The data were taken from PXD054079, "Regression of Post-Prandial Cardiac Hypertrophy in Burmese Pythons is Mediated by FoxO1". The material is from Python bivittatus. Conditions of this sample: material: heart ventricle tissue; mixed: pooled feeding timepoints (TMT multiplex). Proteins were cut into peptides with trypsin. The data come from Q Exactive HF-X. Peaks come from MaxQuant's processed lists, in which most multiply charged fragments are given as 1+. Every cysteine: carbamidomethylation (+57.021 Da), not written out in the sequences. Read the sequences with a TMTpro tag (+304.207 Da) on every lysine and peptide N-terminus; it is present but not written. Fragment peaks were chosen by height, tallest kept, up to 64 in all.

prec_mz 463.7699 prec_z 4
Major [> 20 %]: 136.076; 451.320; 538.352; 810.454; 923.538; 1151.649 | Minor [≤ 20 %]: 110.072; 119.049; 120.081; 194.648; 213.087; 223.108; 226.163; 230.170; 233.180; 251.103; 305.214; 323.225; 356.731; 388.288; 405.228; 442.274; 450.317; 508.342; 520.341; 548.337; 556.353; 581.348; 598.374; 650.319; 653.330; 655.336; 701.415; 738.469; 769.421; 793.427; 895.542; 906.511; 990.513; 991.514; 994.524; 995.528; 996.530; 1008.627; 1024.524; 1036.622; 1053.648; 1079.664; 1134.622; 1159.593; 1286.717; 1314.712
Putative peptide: HRPDLIDYSK, 99%
Modifications: only the fixed ones
Explained intensity: 84%
Cleavages seen: 8 of 9
Source protein: Alpha-actinin-2 (LOC103049266, A0A9F2WJN7)
Organism: Python bivittatus
Precursor neutral mass: 1851.050 Da
Order not fixed by the main ion series: P3-D4
Fragment annotation:
  451.320 y1
  226.163 y1^2
  538.352 y2
  701.415 y3
  442.274 b1
  598.374 b2
  810.454 b4
  923.538 b5
  1036.622 b6
  1151.649 b7
  1314.712 b8
  520.341 y2-H2O
  581.348 b2-NH3
  793.427 b4-NH3
  906.511 b5-NH3
  1134.622 b7-NH3
  895.542 a5
  1008.627 a6
  1286.717 a8
  213.087 int PD
  223.108 int YS-CO
  251.103 int YS
  110.072 imm(H)
  136.076 imm(Y)
  305.214 cleaved tag